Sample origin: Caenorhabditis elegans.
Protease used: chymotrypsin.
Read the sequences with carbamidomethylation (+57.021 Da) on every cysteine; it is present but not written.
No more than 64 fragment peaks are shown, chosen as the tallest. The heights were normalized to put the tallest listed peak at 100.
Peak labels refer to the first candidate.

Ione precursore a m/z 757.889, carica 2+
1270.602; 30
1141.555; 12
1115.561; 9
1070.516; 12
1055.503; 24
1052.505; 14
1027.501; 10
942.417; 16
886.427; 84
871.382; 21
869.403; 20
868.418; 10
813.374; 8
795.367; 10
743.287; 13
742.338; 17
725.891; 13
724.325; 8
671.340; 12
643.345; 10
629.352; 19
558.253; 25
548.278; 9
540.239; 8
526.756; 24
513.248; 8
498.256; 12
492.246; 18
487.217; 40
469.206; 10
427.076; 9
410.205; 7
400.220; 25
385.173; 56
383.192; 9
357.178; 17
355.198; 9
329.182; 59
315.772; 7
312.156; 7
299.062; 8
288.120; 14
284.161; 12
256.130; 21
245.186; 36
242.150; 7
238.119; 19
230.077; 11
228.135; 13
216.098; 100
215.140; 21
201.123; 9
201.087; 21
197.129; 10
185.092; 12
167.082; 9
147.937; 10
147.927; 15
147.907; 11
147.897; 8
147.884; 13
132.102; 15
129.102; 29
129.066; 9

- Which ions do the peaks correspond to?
  y1: 132.102
y2: 245.186
y6: 629.352
y11: 1115.561
b2: 216.098
b3: 329.182
b4: 400.220
b6: 643.345
b9: 886.427
b10++: 492.246
b11: 1070.516
b12: 1141.555
b13: 1270.602
b3-NH3: 312.156
b4-NH3: 383.192
b9-H2O: 868.418
b9-NH3: 869.403
b11-H2O: 1052.505
b11-H2O++: 526.756
int. PS-H2O: 167.082
int. PS: 185.092
int. AE: 201.087
int. NL: 228.135
int. DGG: 230.077
int. PSA-H2O: 238.119
int. PSA: 256.130
int. SAE: 288.120
int. EPSA: 385.173
int. PSAEL: 498.256

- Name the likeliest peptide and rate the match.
  TNLAKDGGEPSAELL (confident)

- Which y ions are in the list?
  y1, y2, y6 and y11.

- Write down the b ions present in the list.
  b2, b3, b4, b6, b9, b10, b11, b12 and b13.

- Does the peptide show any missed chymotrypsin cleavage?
  The number of missed sites is 2: after L3 and L14.